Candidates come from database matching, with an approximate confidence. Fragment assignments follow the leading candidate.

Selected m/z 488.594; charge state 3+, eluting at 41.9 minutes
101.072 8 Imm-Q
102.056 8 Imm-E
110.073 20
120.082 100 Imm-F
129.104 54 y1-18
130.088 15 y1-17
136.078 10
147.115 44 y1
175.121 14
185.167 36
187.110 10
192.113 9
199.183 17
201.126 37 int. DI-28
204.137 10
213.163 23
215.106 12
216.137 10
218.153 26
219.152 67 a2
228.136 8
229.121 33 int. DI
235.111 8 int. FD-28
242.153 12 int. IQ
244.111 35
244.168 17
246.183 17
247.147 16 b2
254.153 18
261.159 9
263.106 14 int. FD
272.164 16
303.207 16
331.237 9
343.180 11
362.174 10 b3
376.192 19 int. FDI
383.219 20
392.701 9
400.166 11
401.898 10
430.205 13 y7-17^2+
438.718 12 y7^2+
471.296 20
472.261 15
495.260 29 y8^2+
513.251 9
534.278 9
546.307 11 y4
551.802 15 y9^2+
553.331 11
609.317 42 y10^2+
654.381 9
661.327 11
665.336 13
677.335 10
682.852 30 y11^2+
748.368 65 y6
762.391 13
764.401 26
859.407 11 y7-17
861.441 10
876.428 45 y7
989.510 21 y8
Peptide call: VFDIIQSDENRK
Match confidence: very strong
Modified residues: none
Chemical formula: C63H102N18O22
Matched intensity: 57%
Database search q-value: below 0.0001
Protein match: Aspartokinase (KII88_07855, A0AB35G1L3)
Position in protein: 20-31
Protein's organism: Leuconostoc gelidum
Observed mass: 1462.760 Da
Order not fixed by the main ion series: S7-D8, E9-R11

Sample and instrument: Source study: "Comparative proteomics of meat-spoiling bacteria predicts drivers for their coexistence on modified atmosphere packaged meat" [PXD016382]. The peptides come from proteins digested with trypsin. Fragmentation: HCD; instrument: Q Exactive HF-X.